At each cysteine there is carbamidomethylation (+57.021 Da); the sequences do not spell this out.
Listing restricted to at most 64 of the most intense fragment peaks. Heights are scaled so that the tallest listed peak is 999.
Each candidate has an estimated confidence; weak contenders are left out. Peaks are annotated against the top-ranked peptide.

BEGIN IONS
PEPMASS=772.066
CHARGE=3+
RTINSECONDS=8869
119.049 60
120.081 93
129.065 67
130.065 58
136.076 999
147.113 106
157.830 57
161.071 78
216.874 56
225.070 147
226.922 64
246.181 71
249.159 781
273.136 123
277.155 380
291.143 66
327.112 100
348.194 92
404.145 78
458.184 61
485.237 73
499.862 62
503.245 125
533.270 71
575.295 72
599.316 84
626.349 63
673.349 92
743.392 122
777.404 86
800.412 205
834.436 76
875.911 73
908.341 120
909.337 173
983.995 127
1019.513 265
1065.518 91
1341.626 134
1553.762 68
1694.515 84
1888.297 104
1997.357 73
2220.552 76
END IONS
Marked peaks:
- y1, 147.11
- y2, 246.18
- y7, 800.41
- y9, 1065.52
- y11, 1341.63
- y13^2, 777.40
- y17^2, 984.00
- y18^2, 1019.51
- b2, 277.16
- b3, 348.19
- b5, 533.27
- a2, 249.16
- internal-AQEE, 458.18
- Imm-F, 120.08
- Imm-Y, 136.08
Best candidate: YLAANDLLVEFHQPAQEEVK
ID confidence: fairly high
Runners-up: nothing close
PTMs: none; Chemical formula: C105H160N26O33; Explained intensity: 59%; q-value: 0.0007; Species: Physcomitrium patens; Residues the ladder does not order: Y1-L2, A4-N5, D6-L7, L8-V9, E10-F11, H12-Q13, P14-E18

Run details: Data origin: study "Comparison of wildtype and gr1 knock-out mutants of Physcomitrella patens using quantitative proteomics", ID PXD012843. This one is from Physcomitrium patens. Recorded for this sample: material: protonema; treatment: low light; mixed genotypes: wild type background (plastid roGFP2 sensor line) and gr1 knockout. The digesting enzyme was trypsin. The peptide ions were fragmented by HCD; the mass spectrometer was Q Exactive.